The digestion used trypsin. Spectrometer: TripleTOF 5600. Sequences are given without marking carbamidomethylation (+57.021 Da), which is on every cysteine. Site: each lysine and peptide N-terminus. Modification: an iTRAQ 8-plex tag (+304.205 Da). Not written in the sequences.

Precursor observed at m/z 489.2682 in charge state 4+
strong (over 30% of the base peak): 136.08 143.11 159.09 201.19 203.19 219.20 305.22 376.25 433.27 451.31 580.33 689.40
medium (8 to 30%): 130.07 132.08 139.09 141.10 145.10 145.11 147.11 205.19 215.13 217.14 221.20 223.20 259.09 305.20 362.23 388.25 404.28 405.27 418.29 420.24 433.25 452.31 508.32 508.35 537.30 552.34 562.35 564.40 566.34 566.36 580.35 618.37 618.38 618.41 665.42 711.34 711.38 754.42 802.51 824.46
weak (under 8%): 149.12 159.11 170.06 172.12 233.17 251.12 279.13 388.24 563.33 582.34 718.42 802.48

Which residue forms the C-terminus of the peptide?
Lysine (K)

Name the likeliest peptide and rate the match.
QFMIFTQSSEK
Posterior probability: 0.99

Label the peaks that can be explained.
451.31 -> y1 +K | 580.35 -> y2 +E | 754.42 -> y4 +SS | 433.27 -> b1 +Q | 580.33 -> b2 +F | 711.38 -> b3 +M | 824.46 -> b4 +I | 562.35 -> y2-H2O | 563.33 -> y2-NH3 | 405.27 -> a1 | 552.34 -> a2

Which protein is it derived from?
DCN1-like protein (DCUN1D1, A0ABI7YZC9), residues 16 to 26.

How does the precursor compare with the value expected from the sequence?
Calculation gives m/z 489.2696, hence an error of -2.8 ppm.

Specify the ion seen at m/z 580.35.
Peak at m/z 580.35, assigned y2: the last 2 residues (EK), charge 1+.

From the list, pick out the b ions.
b1, b2, b3 and b4.